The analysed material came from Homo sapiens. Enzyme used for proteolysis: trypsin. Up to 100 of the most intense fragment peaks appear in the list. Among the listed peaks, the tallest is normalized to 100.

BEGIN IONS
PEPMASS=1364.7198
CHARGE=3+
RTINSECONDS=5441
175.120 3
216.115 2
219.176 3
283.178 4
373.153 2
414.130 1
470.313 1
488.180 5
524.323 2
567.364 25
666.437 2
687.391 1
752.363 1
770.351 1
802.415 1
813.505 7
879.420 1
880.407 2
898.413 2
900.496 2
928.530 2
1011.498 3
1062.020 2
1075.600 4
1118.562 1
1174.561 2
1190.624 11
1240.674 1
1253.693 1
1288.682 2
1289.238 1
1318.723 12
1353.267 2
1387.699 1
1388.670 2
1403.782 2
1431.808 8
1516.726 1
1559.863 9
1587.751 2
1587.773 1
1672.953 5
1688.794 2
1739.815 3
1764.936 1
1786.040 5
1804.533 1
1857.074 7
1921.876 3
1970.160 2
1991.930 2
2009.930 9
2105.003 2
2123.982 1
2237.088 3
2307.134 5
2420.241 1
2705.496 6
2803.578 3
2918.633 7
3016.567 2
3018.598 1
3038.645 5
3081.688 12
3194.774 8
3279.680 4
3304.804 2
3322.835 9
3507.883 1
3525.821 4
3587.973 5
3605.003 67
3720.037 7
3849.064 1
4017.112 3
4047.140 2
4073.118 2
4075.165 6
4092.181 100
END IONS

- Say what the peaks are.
  - y_1 +R, 175.120
- y_4 +PVV, 470.313
- y_5 +P, 567.364
- y_6 +V, 666.437
- y_7 +F, 813.505
- y_8 +D, 928.530
- y_9 +F, 1075.600
- y_10 +D, 1190.624
- y_11 +K, 1318.723
- y_12 +L, 1431.808
- y_13 +Q, 1559.863
- y_14 +L, 1672.953
- y_15 +L, 1786.040
- y_16 +A, 1857.074
- y_17 +L, 1970.160
- y_24, 2705.496
- y_24++, 1353.267
- y_26 +NV, 2918.633
- y_27 +Y, 3081.688
- y_28 +L, 3194.774
- y_29 +Q, 3322.835
- y_32 +PGK, 3605.003
- y_33 +D, 3720.037
- y_33+++, 1240.674
- y_34 +E, 3849.064
- b_2 +(+57.02)-WE, 373.153
- b_3 +D, 488.180
- b_6 +PGK, 770.351
- b_7 +Q, 898.413
- b_8 +L, 1011.498
- b_9 +Y, 1174.561
- b_12 +NVE, 1516.726
- b_13 +A, 1587.751
- b_14 +T, 1688.794
- b_17 +SYA, 2009.930
- b_18++ +L, 1062.020
- b_19++ +L, 1118.562
- b_20 +A, 2307.134
- b_21 +L, 2420.241
- b_28, 3279.680
- b_30 +FV, 3525.821
- y_29-H2O, 3304.804
- y_32-NH3, 3587.973
- b_7-H2O, 880.407
- b_15-H2O++, 879.420
- b_16-NH3, 1921.876
- b_17-H2O, 1991.930
- b_18-H2O, 2105.003
- a_1, 216.115
- prec, 4092.181
- int. PGK, 283.178
- int. PGKQL, 524.323
- int. PGKQLY, 687.391

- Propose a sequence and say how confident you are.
  (+57.02)-WEDPGKQLYNVEATSYALLALLQLKDFDFVPPVVR (highly likely, 90%)